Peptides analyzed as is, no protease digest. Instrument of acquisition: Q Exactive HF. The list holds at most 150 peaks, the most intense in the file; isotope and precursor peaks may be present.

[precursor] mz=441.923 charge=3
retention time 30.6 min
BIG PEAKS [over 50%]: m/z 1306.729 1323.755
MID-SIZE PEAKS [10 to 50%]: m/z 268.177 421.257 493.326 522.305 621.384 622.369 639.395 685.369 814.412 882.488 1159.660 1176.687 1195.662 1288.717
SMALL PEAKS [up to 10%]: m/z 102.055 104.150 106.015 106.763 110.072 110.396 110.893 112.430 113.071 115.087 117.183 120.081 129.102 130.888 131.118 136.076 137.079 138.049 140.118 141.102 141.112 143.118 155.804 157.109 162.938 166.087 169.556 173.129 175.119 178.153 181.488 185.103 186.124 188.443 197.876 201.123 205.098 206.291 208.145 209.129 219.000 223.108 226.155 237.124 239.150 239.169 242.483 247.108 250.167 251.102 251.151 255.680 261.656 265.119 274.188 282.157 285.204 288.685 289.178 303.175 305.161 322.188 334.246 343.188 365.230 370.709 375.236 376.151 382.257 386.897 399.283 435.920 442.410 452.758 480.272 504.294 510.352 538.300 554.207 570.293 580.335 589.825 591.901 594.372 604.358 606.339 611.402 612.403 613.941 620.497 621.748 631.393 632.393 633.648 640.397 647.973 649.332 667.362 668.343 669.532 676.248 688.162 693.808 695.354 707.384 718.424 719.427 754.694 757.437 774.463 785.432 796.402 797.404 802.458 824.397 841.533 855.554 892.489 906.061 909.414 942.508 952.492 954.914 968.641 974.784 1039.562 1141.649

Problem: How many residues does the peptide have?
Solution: 10 residues.

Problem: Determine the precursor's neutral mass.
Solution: 1322.747 Da, from (m/z − 1.00728) × 3.

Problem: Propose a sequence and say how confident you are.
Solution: KRPKEYTVRF (prob. 99%)

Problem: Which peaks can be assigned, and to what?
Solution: y1 +F = 166.087; y2 +R = 322.188; y3 +V = 421.257; y4 +T = 522.305; y4^2+ = 261.656; y5 +Y = 685.369; y5^2+ = 343.188; y6 +E = 814.412; y7 +K = 942.508; y8 +P = 1039.562; y9 +R = 1195.662; b2 +KR = 285.204; b3 +P = 382.257; b4 +K = 510.352; b4^2+ = 255.680; b5 +E = 639.395; b6 +Y = 802.458; y2-NH3 = 305.161; y4-H2O = 504.294; y5-H2O = 667.362; y5-NH3 = 668.343; y6-H2O = 796.402; y9-NH3^2+ = 589.825; b2-NH3 = 268.177; b3-NH3 = 365.230; b4-NH3 = 493.326; b5-H2O = 621.384; b5-NH3 = 622.369; b6-NH3 = 785.432; b9-NH3 = 1141.649; a5 = 611.402; a6 = 774.463; precursor-H2O^3+ = 435.920; precursor = 1323.755; Imm-E = 102.055; Imm-F = 120.081; Imm-Y = 136.076; Imm-Y isotope = 137.079; a5 isotope = 612.403; b5 isotope = 640.397; y6-H2O isotope = 797.404

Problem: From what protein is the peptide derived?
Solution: ATP-binding cassette sub-family F member 1 (ABCF1, Q8NE71), residues 603 to 612.

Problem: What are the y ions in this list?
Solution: y1, y2, y3, y4, y5, y6, y7, y8 and y9.